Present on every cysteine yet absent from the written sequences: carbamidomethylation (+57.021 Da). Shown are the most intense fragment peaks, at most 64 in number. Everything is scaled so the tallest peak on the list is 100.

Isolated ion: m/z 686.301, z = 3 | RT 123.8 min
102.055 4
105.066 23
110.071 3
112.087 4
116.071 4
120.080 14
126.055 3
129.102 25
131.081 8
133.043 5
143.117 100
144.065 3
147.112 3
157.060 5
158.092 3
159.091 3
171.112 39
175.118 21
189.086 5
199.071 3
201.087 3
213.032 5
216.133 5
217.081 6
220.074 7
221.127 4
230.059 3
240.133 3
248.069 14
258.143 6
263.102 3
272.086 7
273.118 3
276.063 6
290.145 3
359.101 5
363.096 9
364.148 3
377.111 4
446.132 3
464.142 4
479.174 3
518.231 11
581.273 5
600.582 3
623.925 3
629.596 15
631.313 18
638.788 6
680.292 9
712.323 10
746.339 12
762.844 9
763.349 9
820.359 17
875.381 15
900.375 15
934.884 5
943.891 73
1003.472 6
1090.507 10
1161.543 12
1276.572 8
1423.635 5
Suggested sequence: AVSCDTFDASKEDINNDR
Match probability: 99%
Could also be: none found
Intensity explained: 84%
Backbone bonds with an ion: 15 of 17
Peptide ends: one end was not made by the enzyme
Residues the ladder does not order: A1-V2
Peak labels:
* 102.055 = imm. E
* 112.087 = imm. R-NH3
* 120.080 = imm. F
* 133.043 = imm. C(cam)
* 143.117 = a2
* 158.092 = y1-NH3
* 171.112 = b2
* 175.118 = y1
* 189.086 = internal DT-CO
* 199.071 = internal DT-H2O
* 216.133 = internal SK
* 217.081 = internal DT
* 220.074 = internal SC-CO
* 230.059 = internal SC-H2O
* 240.133 = b3-H2O
* 248.069 = internal SC
* 258.143 = b3
* 263.102 = internal FD
* 273.118 = y2-NH3
* 276.063 = internal CD
* 290.145 = y2
* 359.101 = internal CDT-H2O
* 363.096 = internal SCD
* 364.148 = internal DTF
* 377.111 = internal CDT
* 464.142 = internal SCDT
* 479.174 = internal DTFD
* 518.231 = y4
* 581.273 = y10²⁺
* 600.582 = y15³⁺
* 629.596 = y16³⁺
* 631.313 = y5
* 638.788 = y11²⁺
* 680.292 = precursor-H2O³⁺
* 712.323 = y12²⁺
* 746.339 = y6
* 762.844 = y13²⁺
* 763.349 = y13²⁺ 13C
* 820.359 = y14²⁺
* 875.381 = y7
* 900.375 = y15²⁺
* 934.884 = y16-H2O²⁺
* 943.891 = y16²⁺
* 1003.472 = y8
* 1090.507 = y9
* 1161.543 = y10
* 1276.572 = y11
* 1423.635 = y12

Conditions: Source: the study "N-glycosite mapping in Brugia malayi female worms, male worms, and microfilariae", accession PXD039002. Derived from Brugia malayi. Sample details: material: whole worms; time: adult male; treatment: PNGase F deglycosylation in 18O water; extract: total tryptic peptides (no enrichment). The protease here was trypsin. What were the spectra measured on? Q Exactive.